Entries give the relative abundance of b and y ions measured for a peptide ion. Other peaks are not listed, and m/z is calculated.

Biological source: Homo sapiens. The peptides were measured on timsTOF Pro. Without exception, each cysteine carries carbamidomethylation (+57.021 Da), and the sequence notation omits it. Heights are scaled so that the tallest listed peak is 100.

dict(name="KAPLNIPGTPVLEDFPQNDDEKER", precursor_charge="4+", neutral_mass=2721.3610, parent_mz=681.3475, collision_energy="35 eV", mz_array=np.array([304.162,396.242,410.276,446.766,453.202,524.319,565.757,637.403,639.291,676.326,791.477,817.868,867.402,892.525,905.396,915.929,966.453,1033.454,1043.490,1130.507,1274.632,1277.576,1445.800]), intensity_array=np.array([50,54,53,44,53,54,64,80,50,100,33,44,36,39,29,61,26,47,26,25,5,12,36]), assignment=["y2","b8++","b4","b9++","y7++","b5","y9++","b6","y10++","y5","b8","y13++","y14++","b9","y7","y15++","y16++","y8","y18++","y9","b23++","y10","b14"])

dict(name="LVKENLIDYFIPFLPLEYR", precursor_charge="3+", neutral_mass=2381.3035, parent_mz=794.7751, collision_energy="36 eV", mz_array=np.array([338.182,463.271,517.787,544.803,618.337,677.362,697.424,790.446,925.535,937.514,1034.567,1088.599,1235.667,1348.751]), intensity_array=np.array([63,83,93,53,100,78,50,57,72,85,62,46,96,34]), assignment=["y2","b8++","y8++","b9++","b10++","y5","b6","y6","b8","y7","y8","b9","b10","b11"])

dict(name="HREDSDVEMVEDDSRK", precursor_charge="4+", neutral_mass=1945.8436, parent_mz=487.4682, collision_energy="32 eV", mz_array=np.array([370.652,420.186,505.273,550.227,740.296,848.411,968.407]), intensity_array=np.array([100,70,14,56,31,39,58]), assignment=["b6++","b7++","y4","b9++","b6","y7","b8"])

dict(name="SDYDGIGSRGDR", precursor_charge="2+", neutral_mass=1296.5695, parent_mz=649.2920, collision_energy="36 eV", mz_array=np.array([347.167,366.130,481.157,538.178,647.322,651.262,817.427,1123.465]), intensity_array=np.array([100,56,19,28,56,38,82,29]), assignment=["y3","b3","b4","b5","y6","b6","y8","b11"])